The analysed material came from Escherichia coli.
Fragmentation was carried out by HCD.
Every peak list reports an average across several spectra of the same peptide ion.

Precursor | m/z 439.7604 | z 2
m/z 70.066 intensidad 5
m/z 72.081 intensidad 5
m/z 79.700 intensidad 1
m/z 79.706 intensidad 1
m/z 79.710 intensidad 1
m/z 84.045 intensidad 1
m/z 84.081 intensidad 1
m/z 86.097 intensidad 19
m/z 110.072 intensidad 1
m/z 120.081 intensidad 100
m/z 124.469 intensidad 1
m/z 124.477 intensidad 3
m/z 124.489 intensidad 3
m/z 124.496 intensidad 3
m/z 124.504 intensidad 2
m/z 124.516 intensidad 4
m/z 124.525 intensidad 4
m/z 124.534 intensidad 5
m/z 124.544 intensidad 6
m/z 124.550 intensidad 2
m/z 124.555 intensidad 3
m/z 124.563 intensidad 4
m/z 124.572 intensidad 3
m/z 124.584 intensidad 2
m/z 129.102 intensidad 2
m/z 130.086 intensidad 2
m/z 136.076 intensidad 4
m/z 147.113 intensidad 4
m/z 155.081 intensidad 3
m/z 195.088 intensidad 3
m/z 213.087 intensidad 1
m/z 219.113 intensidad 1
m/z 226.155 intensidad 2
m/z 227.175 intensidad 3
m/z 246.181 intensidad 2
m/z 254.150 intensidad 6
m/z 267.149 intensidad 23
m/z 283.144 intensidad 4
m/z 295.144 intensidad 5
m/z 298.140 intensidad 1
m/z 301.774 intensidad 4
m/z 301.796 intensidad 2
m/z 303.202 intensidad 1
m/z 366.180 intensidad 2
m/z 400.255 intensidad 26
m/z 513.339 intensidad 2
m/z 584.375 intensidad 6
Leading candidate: FFALPGVK
Estimated probability: 99%
Chemical formula: C45H67N9O9
Theoretical neutral mass: 877.5062 Da
Explained intensity: 74%
Backbone bonds with an ion: 6 of 7
Explained peaks:
147.113 → y1+
246.181 → y2+
303.202 → y3+
400.255 → y4+
513.339 → y5+
584.375 → y6+
295.144 → b2+
366.180 → b3+
129.102 → y1-H2O+
130.086 → y1-NH3+
267.149 → a2+
155.081 → int(PG)
219.113 → int(FA)
254.150 → int(PGV)
70.066 → Imm-P
72.081 → Imm-V
84.081 → Imm-K-NH3
86.097 → Imm-L/I
120.081 → Imm-F